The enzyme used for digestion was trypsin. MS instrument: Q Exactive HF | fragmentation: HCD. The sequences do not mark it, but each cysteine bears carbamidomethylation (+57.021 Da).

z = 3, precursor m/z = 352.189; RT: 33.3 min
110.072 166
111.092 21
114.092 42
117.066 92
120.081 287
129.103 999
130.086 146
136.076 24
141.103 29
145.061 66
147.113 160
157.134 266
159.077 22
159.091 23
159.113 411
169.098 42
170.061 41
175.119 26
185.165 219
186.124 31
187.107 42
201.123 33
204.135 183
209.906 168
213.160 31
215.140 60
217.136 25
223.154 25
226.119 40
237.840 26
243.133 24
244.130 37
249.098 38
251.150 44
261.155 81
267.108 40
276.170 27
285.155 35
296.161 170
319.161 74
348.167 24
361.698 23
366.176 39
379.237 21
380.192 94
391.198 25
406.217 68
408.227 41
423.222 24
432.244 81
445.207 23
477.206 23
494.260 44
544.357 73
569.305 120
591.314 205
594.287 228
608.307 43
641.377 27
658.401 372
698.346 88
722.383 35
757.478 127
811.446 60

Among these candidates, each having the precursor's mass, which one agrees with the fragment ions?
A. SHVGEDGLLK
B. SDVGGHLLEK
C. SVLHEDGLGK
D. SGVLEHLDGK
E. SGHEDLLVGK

Result: D, SGVLEHLDGK.

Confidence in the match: 99%
Identified fragments: immonium H = 110.072; a2 = 117.066; y1-H2O = 129.103; y1-NH3 = 130.086; b2 = 145.061; y1 = 147.113; y2-H2O = 186.124; y2-NH3 = 187.107; y2 = 204.135; b3-H2O = 226.119; b3 = 244.130; y5^2 = 285.155; y3 = 319.161; int(HLD) = 366.176; int(LEH) = 380.192; y7^2 = 406.217; y4 = 432.244; y5 = 569.305; y6 = 698.346; y7 = 811.446